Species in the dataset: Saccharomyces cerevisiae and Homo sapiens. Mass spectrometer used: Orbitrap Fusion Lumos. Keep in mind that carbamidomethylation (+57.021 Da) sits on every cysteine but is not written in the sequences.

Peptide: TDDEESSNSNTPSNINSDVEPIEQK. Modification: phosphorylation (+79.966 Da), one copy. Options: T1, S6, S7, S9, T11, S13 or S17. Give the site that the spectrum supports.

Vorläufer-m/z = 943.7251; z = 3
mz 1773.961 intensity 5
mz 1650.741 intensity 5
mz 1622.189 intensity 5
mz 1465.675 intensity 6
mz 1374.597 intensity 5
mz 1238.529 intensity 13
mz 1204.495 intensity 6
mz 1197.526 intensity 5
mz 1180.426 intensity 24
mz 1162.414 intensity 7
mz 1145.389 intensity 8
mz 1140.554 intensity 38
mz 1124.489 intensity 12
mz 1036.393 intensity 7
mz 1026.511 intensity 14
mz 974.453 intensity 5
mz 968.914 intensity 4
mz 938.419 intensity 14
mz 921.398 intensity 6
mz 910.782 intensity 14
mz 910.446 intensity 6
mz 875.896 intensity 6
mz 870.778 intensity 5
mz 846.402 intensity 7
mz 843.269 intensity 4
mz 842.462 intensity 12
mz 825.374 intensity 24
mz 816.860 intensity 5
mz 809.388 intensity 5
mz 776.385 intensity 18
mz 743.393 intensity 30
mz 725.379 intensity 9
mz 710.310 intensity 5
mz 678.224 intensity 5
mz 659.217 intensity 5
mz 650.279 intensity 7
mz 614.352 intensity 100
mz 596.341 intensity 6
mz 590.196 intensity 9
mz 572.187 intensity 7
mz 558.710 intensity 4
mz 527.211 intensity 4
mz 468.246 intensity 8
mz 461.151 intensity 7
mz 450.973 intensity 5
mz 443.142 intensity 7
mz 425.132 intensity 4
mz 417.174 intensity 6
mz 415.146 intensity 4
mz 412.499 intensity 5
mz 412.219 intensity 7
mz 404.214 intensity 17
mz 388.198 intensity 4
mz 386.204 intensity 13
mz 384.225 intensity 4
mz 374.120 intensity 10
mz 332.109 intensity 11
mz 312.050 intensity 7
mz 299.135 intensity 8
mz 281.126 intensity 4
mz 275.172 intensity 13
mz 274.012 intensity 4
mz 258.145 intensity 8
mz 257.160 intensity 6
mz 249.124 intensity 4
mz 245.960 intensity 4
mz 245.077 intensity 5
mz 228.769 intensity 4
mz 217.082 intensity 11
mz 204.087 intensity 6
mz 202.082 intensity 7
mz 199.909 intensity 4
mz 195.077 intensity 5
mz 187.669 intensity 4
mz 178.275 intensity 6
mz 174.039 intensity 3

The modification lies on S17, hence TDDEESSNSNTPSNINS[+79.9663]DVEPIEQK. The evidence from y(9) at 1124.489 and y(10) at 1238.529 fits S17 and not S13. On the basis of y(14)^2 at 825.374, b(11) at 1180.426 and y(10) at 1238.529, the site that fits is S17, not T11. The assignment to S17 agrees with y(14)^2 at 825.374, b(11) at 1180.426 and y(10) at 1238.529, while the assignment to S9 does not.

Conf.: very high
Fragment annotation:
* 202.082 = int SN
* 217.082 = b(2)
* 245.077 = int DE
* 257.160 = y(2)-H2O
* 258.145 = y(2)-NH3
* 275.172 = y(2)
* 281.126 = int PSN-H2O
* 299.135 = int PSN
* 332.109 = b(3)
* 374.120 = int DEE
* 386.204 = y(3)-H2O
* 404.214 = y(3)
* 412.219 = int PSNI
* 417.174 = int NSNT
* 443.142 = b(4)-H2O
* 461.151 = b(4)
* 468.246 = int PIEQ
* 572.187 = b(5)-H2O
* 590.196 = b(5)
* 596.341 = y(5)-H2O
* 614.352 = y(5)
* 659.217 = b(6)-H2O
* 725.379 = y(6)-H2O
* 743.393 = y(6)
* 776.385 = y(14)-H3PO4^2
* 816.860 = y(14)-NH3^2
* 825.374 = y(14)^2
* 842.462 = y(7)
* 875.896 = y(15)^2
* 1026.511 = y(9)-H3PO4
* 1124.489 = y(9)
* 1140.554 = y(10)-H3PO4
* 1162.414 = b(11)-H2O
* 1180.426 = b(11)
* 1238.529 = y(10)